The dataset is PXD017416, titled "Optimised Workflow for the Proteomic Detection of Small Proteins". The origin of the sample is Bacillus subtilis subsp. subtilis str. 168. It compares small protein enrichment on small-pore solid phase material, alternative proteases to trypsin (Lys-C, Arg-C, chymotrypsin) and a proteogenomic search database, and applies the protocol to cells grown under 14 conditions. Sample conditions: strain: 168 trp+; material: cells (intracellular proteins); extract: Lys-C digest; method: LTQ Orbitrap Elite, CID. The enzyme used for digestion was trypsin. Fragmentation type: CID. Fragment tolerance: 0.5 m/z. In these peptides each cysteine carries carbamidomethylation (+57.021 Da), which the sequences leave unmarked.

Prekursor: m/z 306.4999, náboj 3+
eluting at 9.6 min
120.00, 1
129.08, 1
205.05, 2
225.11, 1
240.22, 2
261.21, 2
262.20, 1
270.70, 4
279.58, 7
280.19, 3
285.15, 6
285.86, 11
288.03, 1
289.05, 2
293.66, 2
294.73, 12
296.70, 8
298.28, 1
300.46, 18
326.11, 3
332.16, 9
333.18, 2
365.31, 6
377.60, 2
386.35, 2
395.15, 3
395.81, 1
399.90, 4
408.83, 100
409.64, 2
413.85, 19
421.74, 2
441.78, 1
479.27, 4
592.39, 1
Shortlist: {"TSHLFANK": "very strong, 99%"}
Modified residues: none | Matched intensity: 63% | Cleavages seen: 5 of 7
Peak identities: {"b5^2": 293.66, "y5^2": 296.70, "p-18^3": 300.46, "b3": 326.11, "y3": 332.16, "y6^2": 365.31, "y7-18^2": 399.90, "y7^2": 408.83, "y4": 479.27}